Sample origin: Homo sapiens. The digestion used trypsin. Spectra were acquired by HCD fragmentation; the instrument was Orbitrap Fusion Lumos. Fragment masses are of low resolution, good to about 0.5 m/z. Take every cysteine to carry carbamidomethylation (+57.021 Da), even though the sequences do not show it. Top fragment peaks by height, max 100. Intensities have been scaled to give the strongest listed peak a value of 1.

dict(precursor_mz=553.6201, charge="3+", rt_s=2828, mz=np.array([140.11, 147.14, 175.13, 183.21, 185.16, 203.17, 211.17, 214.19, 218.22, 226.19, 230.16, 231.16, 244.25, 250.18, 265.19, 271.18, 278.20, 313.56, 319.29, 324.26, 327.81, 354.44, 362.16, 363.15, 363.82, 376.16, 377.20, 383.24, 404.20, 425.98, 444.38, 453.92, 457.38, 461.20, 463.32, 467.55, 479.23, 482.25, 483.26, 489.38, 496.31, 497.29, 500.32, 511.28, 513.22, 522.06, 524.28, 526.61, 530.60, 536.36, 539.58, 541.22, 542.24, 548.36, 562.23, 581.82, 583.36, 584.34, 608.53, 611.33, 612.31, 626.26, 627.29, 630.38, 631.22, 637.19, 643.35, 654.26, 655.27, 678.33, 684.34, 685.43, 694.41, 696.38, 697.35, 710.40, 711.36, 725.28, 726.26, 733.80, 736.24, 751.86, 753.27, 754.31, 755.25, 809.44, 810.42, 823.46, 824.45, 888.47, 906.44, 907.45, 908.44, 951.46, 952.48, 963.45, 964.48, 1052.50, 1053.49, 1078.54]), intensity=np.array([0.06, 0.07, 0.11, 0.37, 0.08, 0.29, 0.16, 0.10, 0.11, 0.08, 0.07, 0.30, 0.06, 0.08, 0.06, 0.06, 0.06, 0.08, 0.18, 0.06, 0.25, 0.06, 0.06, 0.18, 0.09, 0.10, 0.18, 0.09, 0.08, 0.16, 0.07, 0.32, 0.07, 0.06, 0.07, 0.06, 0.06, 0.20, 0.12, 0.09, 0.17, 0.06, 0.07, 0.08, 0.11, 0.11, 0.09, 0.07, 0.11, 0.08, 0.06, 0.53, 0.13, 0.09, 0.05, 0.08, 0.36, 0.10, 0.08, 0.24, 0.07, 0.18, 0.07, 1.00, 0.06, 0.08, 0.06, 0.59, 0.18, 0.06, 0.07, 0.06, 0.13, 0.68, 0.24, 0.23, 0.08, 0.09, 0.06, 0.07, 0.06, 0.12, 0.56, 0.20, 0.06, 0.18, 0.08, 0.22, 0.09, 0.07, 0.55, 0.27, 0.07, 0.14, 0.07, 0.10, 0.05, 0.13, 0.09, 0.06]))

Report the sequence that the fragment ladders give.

The neutral mass is 1657.838 Da for the 3+ precursor at m/z 553.6201.

With water plus a proton (19.018) as the starting point, the y ladder from the C-terminus reads:
y1 147.14: +128.12 = K/Q
y2 218.22: +71.08 = A
y3 319.29: +101.07 = T
y4 482.25: +162.96 = Y
y5 583.36: +101.11 = T
y6 696.38: +113.02 = L/I
y7 809.44: +113.06 = L/I
y8 906.44: +97.00 = P
End of the y ladder to MH+: 752.41 = a gap, left open

We read the b series from the N-terminus, starting from a proton (1.007):
b 404.20: +403.19 = a gap, left open
b 541.22: +137.02 = H
b 654.26: +113.04 = L/I
b 753.27: +99.01 = V
b 963.45: +210.18 = a gap that may be L/I + P (this step gives no order)

What the steps support is [gap 403.19]HLVPLLTYTA(K/Q); they leave the rest open. L is written for L/I.

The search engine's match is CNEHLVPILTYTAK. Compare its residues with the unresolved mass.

Gap 403.19 -> C(cam)NE (403.116)
Whole peptide: calculated 1657.850 Da, measured 1657.838.

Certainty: 0.90
Peak identities: 147.14 y1, 218.22 y2, 271.18 b4 2+, 319.29 y3, 327.81 b5 2+, 376.16 a3, 377.20 b6 2+, 404.20 b3, 425.98 b7 2+, 453.92 y8 2+, 482.25 y4, 513.22 a4, 541.22 b4, 542.24 b4 13C, 583.36 y5, 584.34 y5 13C, 626.26 a5, 637.19 b5-NH3, 654.26 b5, 655.27 b5 13C, 678.33 y6-H2O, 696.38 y6, 697.35 y6 13C, 753.27 b6, 754.31 b6 13C, 809.44 y7, 810.42 y7 13C, 888.47 y8-H2O, 906.44 y8, 907.45 y8 13C, 963.45 b8, 964.48 b8 13C